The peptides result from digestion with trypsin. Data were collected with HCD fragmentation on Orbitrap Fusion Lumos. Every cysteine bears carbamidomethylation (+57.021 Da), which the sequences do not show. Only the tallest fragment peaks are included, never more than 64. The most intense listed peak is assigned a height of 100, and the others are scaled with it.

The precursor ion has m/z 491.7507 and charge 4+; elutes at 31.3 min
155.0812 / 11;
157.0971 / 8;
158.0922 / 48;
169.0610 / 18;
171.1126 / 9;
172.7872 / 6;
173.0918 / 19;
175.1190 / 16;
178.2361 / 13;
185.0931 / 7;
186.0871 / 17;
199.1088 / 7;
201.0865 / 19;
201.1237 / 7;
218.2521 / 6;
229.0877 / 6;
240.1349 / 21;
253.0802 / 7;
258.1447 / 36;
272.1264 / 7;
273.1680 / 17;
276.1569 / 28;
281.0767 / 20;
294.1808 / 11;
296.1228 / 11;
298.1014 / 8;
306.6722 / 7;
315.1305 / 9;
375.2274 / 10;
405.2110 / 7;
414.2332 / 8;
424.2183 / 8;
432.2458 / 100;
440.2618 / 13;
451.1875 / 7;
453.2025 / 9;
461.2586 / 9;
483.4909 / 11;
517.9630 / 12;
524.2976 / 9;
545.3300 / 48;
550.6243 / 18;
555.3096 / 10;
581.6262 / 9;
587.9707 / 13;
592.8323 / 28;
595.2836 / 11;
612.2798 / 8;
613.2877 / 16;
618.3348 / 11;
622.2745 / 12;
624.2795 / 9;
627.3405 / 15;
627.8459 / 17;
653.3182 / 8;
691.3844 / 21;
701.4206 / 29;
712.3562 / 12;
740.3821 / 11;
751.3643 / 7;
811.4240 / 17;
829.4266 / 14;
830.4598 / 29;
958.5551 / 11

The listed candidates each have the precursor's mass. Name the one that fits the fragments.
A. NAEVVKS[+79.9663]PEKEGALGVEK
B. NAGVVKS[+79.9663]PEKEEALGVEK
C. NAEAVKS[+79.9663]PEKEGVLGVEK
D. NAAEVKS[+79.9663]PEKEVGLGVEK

C

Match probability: 0.99
Assigned peaks:
mz,ion
276.1569,y2
375.2274,y3
432.2458,y4
545.3300,y5
273.1680,y5 2+
701.4206,y7
830.4598,y8
958.5551,y9
592.8323,y11 2+
740.3821,y13 2+
550.6243,y15 3+
186.0871,b2
315.1305,b3
258.1447,y2-H2O
414.2332,y4-H2O
627.3405,y12-H3PO4 2+
691.3844,y13-H3PO4 2+
169.0610,b2-NH3
298.1014,b3-NH3
158.0922,a2
157.0971,internal GV
171.1126,internal AV
173.0918,internal AE-CO
201.0865,internal AE
272.1264,internal AEA
627.8459,y12-H3PO4 2+ iso1